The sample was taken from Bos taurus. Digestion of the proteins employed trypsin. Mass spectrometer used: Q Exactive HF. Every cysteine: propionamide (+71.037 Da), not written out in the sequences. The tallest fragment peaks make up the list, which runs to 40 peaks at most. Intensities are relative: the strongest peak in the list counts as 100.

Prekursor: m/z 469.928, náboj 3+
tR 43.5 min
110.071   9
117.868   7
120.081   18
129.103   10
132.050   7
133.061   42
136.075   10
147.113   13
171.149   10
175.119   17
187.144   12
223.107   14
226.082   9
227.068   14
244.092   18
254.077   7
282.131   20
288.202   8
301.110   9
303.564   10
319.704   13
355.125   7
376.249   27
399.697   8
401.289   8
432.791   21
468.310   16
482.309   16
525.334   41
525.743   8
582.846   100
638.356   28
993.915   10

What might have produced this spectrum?
DQDNAIIRPLPR
Probability: 0.99

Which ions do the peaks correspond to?
582.85: y10²⁺, 525.33: y9²⁺, 638.36: y11-NH3²⁺, 376.25: y6²⁺, 432.79: y7²⁺, 244.09: b2, 175.12: y1, 468.31: y8²⁺, 482.31: y4, 227.07: b2-NH3, 319.70: y5²⁺, 226.08: b2-H2O

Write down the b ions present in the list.
b2.

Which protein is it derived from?
DnaJ heat shock protein family (Hsp40) member C13 (DNAJC13, A0AAA9SZH0), residues 1121 to 1132.